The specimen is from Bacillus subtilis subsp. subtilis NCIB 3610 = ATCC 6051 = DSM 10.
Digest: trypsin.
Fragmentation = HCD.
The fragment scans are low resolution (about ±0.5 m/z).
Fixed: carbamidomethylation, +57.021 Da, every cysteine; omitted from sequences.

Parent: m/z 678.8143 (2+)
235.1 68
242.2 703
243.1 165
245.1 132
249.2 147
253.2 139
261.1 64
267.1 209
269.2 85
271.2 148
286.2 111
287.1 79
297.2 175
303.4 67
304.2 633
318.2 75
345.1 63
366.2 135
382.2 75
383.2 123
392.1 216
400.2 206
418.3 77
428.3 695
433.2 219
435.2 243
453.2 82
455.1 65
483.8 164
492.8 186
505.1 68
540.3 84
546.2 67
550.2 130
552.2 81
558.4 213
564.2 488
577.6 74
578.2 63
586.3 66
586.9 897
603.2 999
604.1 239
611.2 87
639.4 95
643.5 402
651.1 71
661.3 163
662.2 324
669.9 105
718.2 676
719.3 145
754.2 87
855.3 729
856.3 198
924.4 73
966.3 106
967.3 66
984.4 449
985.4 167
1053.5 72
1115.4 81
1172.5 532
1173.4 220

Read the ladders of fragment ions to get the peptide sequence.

The precursor ion (m/z 678.8143, charge 2+) has a neutral mass of 1355.614 Da.

y series, reading in from the C-terminus, initial value water plus a proton (19.018):
y2 304.2: +285.2 = maybe E + R, or V + W; order not shown
y3 433.2: +129.0 = E
y4 546.2: +113.0 = L/I
y5 603.2: +57.0 = G
y6 718.2: +115.0 = D
y7 855.3: +137.1 = H
y8 984.4: +129.1 = E
y9 1115.4: +131.0 = M
y10 1172.5: +57.1 = G
Step from the last y ion to MH+: 184.1 = maybe A + L/I, or P + S; order not shown

b ladder, starting at 1.007 for a proton, read from the N-terminus:
b? 242.2: +241.2 = maybe K/Q + L/I; order not shown
b? 639.4: +397.2 = an unresolved gap
b? 754.2: +114.8 = D
b? 924.4: +170.2 = maybe A + V, or G + L/I; order not shown
b? 1053.5: +129.1 = E
Step from the last b ion to MH+ less water: 285.1 = maybe E + R, or V + W; order not shown

Putting the steps together: <gap 184.1>GMEHDGLE<gap 285.2>. This is not a full sequence. Read L as L or I.

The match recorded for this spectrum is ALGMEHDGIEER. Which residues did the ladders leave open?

The gap of 184.1 is AL, calculated 184.121.
The gap of 285.2 is ER, calculated 285.144.
Total: 1355.614 Da calculated, 1355.614 Da from the precursor.

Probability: 99%
Annotated peaks: 242.2 is b(3)+, 286.2 is y(2)-H2O+, 304.2 is y(2)+, 345.1 is a(4)+, 428.3 is y(7)++, 433.2 is y(3)+, 483.8 is y(8)-H2O++, 492.8 is y(8)++, 546.2 is y(4)+, 558.4 is y(9)++, 586.3 is y(5)-NH3+, 586.9 is y(10)++, 603.2 is y(5)+, 604.1 is y(5)+ 13C, 639.4 is b(6)+, 643.5 is y(11)++, 669.9 is prec-H2O++, 718.2 is y(6)+, 719.3 is y(6)+ 13C, 754.2 is b(7)+, 855.3 is y(7)+, 856.3 is y(7)+ 13C, 924.4 is b(9)+, 984.4 is y(8)+, 985.4 is y(8)+ 13C, 1053.5 is b(10)+, 1115.4 is y(9)+, 1172.5 is y(10)+, 1173.4 is y(10)+ 13C